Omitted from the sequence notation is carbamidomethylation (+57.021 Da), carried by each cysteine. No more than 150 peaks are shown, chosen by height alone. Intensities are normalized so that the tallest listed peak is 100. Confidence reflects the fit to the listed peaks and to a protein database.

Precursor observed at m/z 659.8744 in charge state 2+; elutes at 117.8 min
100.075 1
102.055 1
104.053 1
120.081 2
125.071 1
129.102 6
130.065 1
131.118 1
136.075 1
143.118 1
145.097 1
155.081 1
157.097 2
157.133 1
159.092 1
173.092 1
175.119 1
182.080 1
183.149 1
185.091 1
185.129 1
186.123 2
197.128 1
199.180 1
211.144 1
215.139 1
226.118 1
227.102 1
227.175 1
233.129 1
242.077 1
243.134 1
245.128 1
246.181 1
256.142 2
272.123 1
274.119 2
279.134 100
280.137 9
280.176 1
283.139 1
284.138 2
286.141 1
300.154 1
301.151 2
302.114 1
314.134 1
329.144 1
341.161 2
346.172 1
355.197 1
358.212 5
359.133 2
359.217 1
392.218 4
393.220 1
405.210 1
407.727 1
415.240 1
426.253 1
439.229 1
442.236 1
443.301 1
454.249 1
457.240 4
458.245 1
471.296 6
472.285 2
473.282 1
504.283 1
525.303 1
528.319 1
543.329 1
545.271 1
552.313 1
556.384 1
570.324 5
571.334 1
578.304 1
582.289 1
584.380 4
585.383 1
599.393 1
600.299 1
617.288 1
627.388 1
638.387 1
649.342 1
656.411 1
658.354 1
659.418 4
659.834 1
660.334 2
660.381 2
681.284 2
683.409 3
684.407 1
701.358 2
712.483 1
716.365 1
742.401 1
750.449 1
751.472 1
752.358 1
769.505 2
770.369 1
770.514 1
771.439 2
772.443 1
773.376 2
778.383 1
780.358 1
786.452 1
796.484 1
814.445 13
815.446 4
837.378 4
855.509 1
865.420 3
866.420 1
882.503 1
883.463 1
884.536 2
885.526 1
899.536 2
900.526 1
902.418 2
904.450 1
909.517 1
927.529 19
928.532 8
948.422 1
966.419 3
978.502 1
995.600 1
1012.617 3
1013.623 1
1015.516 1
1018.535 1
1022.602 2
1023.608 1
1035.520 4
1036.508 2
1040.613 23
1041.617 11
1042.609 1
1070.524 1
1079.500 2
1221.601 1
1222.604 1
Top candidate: GVDGKPFLIIPY - 99%
PTMs: none
Formula: C65H99N13O16
Calculated monoisotopic mass: 1317.7333 Da
Explained intensity: 67%
Bonds covered: 9 of 11
Precursor neutral mass: 1317.734 Da
Residues the ladder does not order: G1-V2, P6-F7
What each peak is:
279.13: y2
1040.61: b10
927.53: b9
814.45: b8
1041.62: b10 13C
280.14: y2 13C
928.53: b9 13C
129.10: a2
471.30: int(PFLI)
358.21: int(PFL)
392.22: y3
584.38: int(PFLII)
457.24: b5
815.45: b8 13C
1012.62: a10
157.10: b2
120.08: Imm-F
301.15: a4
1022.60: b10-H2O
899.54: a9
186.12: int(GK)
701.36: b7
245.13: int(PF)
1013.62: a10 13C
182.08: y1
211.14: int(IP)
439.23: b5-H2O
585.38: int(PFLII) 13C
786.45: a8
909.52: b9-H2O
329.14: b4
136.08: Imm-Y
199.18: int(LI-CO)
183.15: int(IP-CO)
272.12: b3
1023.61: b10-H2O 13C
458.25: b5 13C
407.73: b8(2+)
359.22: int(PFL) 13C
227.18: int(LI)
393.22: y3 13C

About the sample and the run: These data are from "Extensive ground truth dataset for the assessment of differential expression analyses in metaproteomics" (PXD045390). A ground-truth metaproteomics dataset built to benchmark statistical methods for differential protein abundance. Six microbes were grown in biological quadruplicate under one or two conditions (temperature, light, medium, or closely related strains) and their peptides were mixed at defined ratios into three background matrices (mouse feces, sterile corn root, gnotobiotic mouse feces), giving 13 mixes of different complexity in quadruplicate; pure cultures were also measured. The digesting enzyme was trypsin. Setup: Orbitrap Exploris 480, HCD.